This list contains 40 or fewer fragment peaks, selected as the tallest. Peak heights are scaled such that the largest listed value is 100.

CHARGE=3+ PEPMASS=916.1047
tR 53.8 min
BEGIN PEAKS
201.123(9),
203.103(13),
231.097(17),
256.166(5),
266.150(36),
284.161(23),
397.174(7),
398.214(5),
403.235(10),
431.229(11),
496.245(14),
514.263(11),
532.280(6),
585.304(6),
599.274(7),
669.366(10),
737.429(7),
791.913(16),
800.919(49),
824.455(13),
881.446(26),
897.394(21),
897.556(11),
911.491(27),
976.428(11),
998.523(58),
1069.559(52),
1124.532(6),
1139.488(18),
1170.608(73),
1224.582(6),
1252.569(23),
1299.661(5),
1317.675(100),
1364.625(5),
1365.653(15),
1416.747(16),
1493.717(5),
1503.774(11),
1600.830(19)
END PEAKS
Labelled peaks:
398.21	y3
669.37	y6
881.45	y8
976.43	b8
1124.53	y10
1139.49	b9
1224.58	a10
1252.57	b10
1365.65	b11
1493.72	b12
Best hit: SYIDR[Label:13C(6)15N(4)]DSEYLLQENEPDGTLDQK[Label:13C(6)15N(2)]
Confidence: highly likely
Other candidates: none in contention
Precursor error: +6.8 ppm
Matched intensity: 16%
Bonds covered: 9 of 22
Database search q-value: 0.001
Protein match: ATP-dependent DNA/RNA helicase DHX36 (DHX36, Q9H2U1)
Observed mass: 2745.292 Da
Order taken from the database: S1-E8, N14-E15, P16-D17, G18-L20, D21-K23

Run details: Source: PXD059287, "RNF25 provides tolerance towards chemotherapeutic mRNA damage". This one is from Homo sapiens. Recorded for this sample: strain: HAP1; material: cells; dose: 5 µM; time: 4 hours; extract: diGly (ubiquitin remnant) peptide enrichment. Enzyme: trypsin. Acquired on Q Exactive Plus with HCD.